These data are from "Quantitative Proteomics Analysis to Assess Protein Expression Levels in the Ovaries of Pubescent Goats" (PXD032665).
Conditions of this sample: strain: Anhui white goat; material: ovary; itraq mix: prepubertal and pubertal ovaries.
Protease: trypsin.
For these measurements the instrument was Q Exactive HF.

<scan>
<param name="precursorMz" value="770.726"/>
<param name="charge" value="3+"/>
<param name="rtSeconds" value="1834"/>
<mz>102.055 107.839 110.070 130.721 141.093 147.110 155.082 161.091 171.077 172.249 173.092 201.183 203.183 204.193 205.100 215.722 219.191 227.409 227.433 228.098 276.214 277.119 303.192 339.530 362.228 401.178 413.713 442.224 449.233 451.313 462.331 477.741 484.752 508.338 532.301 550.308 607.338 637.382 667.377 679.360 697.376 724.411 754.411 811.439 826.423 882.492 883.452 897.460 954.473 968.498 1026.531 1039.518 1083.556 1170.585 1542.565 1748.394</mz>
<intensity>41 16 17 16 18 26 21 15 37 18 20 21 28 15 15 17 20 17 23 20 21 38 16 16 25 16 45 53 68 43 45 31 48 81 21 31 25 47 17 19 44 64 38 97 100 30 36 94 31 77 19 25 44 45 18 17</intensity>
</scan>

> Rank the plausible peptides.
1. (+304.21)-GTSFEAAATSGGSASSE(+57.02)K(+304.21) (strong, 90%)

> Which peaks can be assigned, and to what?
102.055 (immonium E), 155.082 (int. AT-H2O), 173.092 (int. AT), 277.119 (int. FE), 362.228 (b1), 451.313 (y1), 532.301 (b3-H2O), 550.308 (b3), 637.382 (y2), 679.360 (b4-H2O), 697.376 (b4), 724.411 (y3), 811.439 (y4), 826.423 (b5), 882.492 (y5), 897.460 (b6), 968.498 (b7), 1026.531 (y7), 1039.518 (b8), 1083.556 (y8), 1170.585 (y9)

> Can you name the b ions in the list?
b1, b3, b4, b5, b6, b7 and b8.

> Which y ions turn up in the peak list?
y1, y2, y3, y4, y5, y7, y8 and y9.